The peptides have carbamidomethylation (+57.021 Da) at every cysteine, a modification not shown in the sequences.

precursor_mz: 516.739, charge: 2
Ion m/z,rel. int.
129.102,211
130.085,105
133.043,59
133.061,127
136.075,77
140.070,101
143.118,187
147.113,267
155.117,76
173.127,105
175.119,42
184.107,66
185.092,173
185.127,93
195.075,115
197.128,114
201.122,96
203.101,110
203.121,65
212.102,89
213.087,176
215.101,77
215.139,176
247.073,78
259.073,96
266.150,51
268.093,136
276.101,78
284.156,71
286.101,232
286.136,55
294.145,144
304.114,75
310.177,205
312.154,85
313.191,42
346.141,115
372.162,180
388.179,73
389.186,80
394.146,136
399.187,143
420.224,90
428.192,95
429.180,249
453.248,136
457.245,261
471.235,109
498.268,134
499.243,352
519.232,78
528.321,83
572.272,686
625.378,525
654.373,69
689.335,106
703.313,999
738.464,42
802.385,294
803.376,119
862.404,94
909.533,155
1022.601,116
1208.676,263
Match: ETVMDFYK
Confidence: firm
Matched intensity: 37% | Bonds covered: 6 of 7 | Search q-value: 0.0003 | Precursor neutral mass: 1031.463 Da | Order not shown by the fragments: E1-T2
Explained peaks: 129.10 (y1-H2O), 130.09 (y1-NH3), 136.08 (immonium Y), 147.11 (y1), 203.10 (a2), 213.09 (b2-H2O), 310.18 (y2), 312.15 (b3-H2O), 394.15 (int. MDF), 457.25 (y3), 572.27 (y4), 703.31 (y5), 802.39 (y6)

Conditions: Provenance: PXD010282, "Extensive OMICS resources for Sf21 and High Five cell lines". Species in the dataset: Spodoptera frugiperda and Trichoplusia ni. Sample details: strain: High Five; material: cells; extract: tryptic peptides, high pH reversed-phase prefractionated; method: MaxQuant Andromeda peak list, HCD FTMS. Digest: trypsin. Processing: isotope clusters collapsed and converted to charge 1; other peaks left as measured.